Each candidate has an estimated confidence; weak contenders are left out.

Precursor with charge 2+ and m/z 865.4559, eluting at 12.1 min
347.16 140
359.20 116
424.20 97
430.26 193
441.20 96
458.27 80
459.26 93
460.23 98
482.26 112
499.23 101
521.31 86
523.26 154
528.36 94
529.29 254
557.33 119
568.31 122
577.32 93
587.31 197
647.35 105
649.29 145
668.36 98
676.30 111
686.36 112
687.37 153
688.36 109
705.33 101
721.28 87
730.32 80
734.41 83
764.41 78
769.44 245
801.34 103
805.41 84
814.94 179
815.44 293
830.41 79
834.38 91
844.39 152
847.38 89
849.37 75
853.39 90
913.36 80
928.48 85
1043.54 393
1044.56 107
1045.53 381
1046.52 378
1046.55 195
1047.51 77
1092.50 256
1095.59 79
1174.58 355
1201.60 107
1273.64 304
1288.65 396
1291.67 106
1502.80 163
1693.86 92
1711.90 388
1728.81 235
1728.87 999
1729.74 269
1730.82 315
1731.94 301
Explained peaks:
y5+	647.35
y9+	1043.54
y11+ +GT	1201.60
y12+ +S	1288.65
y14+ +TI	1502.80
b5+	529.29
b7+ +GT	687.37
y8-H2O+	928.48
b6-H2O+	568.31
Likeliest peptide: [+57.0215]-AVTISGTPDAIIQC[+57.0215]VK [0.35]

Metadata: organism=Mus musculus. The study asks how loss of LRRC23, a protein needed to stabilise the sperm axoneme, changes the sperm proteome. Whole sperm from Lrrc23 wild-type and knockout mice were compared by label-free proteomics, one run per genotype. Sample details: material: sperm; genotype: wild type; extract: urea lysate, trypsin digest. Protein digestion was performed with trypsin. Instrument = timsTOF Pro.